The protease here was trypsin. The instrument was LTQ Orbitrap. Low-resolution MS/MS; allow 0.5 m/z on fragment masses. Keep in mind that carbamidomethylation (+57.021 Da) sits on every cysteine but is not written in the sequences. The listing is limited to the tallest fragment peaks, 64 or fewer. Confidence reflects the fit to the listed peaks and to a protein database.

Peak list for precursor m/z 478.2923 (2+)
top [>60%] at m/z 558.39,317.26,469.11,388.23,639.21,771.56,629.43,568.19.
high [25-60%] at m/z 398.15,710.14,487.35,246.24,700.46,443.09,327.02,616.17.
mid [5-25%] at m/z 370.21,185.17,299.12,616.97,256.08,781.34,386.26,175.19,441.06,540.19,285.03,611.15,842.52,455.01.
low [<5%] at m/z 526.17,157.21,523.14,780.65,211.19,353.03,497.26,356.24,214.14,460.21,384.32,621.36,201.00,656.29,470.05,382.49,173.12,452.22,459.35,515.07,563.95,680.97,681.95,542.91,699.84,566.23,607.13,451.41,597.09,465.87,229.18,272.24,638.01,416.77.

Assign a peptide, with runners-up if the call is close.
1) LAAAAAVAAAR | very high, 99%

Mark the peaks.
175.19 (y1) | 185.17 (b2) | 246.24 (y2) | 256.08 (b3) | 299.12 (y3-H2O or a4) | 317.26 (y3) | 327.02 (b4) | 370.21 (y4-H2O or a5) | 386.26 (y9^2) | 388.23 (y4) | 398.15 (b5) | 487.35 (y5) | 558.39 (y6) | 568.19 (b7) | 621.36 (b8-H2O) | 629.43 (y7) | 639.21 (b8) | 700.46 (y8) | 771.56 (y9) | 781.34 (b10) | 842.52 (y10)

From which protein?
Os01g0139200 protein (Os01g0139200, A0A9K3Y8D8), residues 247 to 257.